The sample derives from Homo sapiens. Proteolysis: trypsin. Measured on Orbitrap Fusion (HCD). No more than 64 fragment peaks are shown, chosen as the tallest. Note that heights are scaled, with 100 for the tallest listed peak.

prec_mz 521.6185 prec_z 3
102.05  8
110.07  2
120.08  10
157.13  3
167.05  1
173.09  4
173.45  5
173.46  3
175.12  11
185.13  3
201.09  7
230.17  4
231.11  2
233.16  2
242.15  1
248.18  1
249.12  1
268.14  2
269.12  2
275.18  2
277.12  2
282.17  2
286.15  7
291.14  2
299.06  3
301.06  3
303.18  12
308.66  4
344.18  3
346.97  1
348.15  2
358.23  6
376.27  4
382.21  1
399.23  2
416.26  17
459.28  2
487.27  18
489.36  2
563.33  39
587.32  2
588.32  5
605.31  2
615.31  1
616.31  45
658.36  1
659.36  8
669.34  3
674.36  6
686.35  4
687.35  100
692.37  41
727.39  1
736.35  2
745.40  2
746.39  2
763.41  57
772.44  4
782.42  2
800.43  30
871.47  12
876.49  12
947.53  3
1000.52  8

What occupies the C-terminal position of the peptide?
Arginine, written R.

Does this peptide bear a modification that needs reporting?
Yes. The peptide carries the following: a TMT 6/10/11-plex tag on the N-terminus.

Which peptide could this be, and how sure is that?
{"[TMT6plex]-QEEALAEFLQR": "99%"}

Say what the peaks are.
| m/z | ion |
|---|---|
| 102.05 | Imm-E |
| 120.08 | Imm-F |
| 157.13 | internal AL-CO |
| 173.09 | internal EA-CO |
| 175.12 | y1 |
| 185.13 | internal AL |
| 201.09 | internal EA |
| 230.17 | intact tag |
| 242.15 | internal LQ |
| 249.12 | internal EF-CO |
| 277.12 | internal EF |
| 282.17 | y4++ |
| 286.15 | y2-NH3 |
| 303.18 | y2 |
| 348.15 | internal AEF |
| 358.23 | b1 |
| 382.21 | y6++ |
| 399.23 | y3-NH3 |
| 416.26 | y3 |
| 459.28 | a2 |
| 487.27 | b2 |
| 563.33 | y4 |
| 588.32 | a3 |
| 616.31 | b3 |
| 659.36 | a4 |
| 669.34 | b4-H2O |
| 674.36 | y5-H2O |
| 687.35 | b4 |
| 692.37 | y5 |
| 745.40 | y6-H2O |
| 763.41 | y6 |
| 772.44 | a5 |
| 782.42 | b5-H2O |
| 800.43 | b5 |
| 871.47 | b6 |
| 876.49 | y7 |
| 947.53 | y8 |
| 1000.52 | b7 |

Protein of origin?
Vacuolar protein sorting-associated protein 18 homolog (VPS18, Q9P253), residues 465 to 475.

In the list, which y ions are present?
y1, y2, y3, y4, y5, y6, y7 and y8.